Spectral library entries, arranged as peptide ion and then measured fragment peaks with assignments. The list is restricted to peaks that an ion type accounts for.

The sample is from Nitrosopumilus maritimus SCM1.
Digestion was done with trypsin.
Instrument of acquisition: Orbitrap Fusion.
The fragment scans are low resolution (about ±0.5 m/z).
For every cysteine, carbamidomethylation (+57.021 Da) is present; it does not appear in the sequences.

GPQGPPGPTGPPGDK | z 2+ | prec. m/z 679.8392
127.09 24 a2
129.10 97 y1-H2O
147.18 17 y1
155.09 12 b2
283.20 20 b3
323.16 20 b4-NH3
340.20 42 b4
420.20 21 b5-NH3
437.33 15 b5
510.27 57 y11++
513.33 25 y5
516.38 21 b6-H2O
570.28 16 y6
651.41 17 y14++
670.79 19 p-H2O++
671.34 69 y7
768.44 22 y8
825.49 29 y9
826.45 15 y9 M+1
846.48 21 b10
922.50 63 y10
923.47 30 y10 M+1
1019.58 100 y11
1020.56 50 y11 M+1
1076.57 95 y12
1077.60 40 y12 M+1
1212.71 14 b14
Match confidence: 99%

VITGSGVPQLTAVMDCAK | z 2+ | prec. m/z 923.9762
185.16 8 a2
213.19 7 b2
314.30 3 b3
378.21 4 y3
440.29 3 b5-H2O
487.34 4 a6
493.26 5 y4
497.36 9 b6-H2O
515.34 10 b6
586.38 10 a7
596.37 10 b7-H2O
614.41 10 b7
615.38 4 b7 M+1
617.35 8 y11++
624.30 10 y5
625.34 3 y5 M+1
723.35 6 y6
794.38 8 y7
877.44 7 y8-H2O
895.46 7 y8
896.46 5 y8 M+1
990.52 5 y9-H2O
1008.57 4 y9
1233.75 100 y11
1234.68 93 y11 M+1
1332.74 3 y12
1389.79 4 y13
Match confidence: 99%